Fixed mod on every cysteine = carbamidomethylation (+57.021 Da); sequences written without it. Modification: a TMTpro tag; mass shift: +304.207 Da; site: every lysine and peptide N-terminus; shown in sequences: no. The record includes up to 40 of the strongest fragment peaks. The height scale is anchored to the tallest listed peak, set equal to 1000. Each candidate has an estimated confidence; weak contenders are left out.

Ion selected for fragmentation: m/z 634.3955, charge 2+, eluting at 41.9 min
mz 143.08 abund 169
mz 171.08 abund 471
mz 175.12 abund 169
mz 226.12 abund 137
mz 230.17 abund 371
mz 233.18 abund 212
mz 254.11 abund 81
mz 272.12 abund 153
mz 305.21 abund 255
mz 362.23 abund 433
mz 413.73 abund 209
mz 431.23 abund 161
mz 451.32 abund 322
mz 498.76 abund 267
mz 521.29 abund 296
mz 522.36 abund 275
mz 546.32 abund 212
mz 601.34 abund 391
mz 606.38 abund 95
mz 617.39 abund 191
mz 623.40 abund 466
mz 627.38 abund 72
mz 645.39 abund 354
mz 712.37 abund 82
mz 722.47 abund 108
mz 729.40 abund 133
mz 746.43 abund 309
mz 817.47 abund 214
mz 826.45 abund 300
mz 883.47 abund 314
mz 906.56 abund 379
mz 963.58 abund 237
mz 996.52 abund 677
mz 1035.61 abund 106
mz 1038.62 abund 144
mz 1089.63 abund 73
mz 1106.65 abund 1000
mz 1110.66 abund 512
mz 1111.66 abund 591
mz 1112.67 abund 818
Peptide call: GPSVTAK - 0.99
Modifications: only the fixed ones | Formula: C44[13C]14H100N10[15N]4O16 | Matched intensity: 31% | Cleavages seen: 5 of 6 | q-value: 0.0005 | Protein match: Peptidyl-prolyl cis-trans isomerase C (PPIC, P45877) | Order not shown by the fragments: P2-S3
Labelled peaks: {"451.32": "y1", "522.36": "y2", "623.40": "y3", "722.47": "y4", "906.56": "y6", "362.23": "b1", "546.32": "b3", "645.39": "b4", "746.43": "b5", "817.47": "b6", "606.38": "y3-NH3", "627.38": "b4-H2O", "617.39": "a4", "305.21": "tag ion"}

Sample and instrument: The sample is from Homo sapiens. Enzyme: trypsin. The mass spectrometer used was Orbitrap Exploris 480, with HCD as the fragmentation method.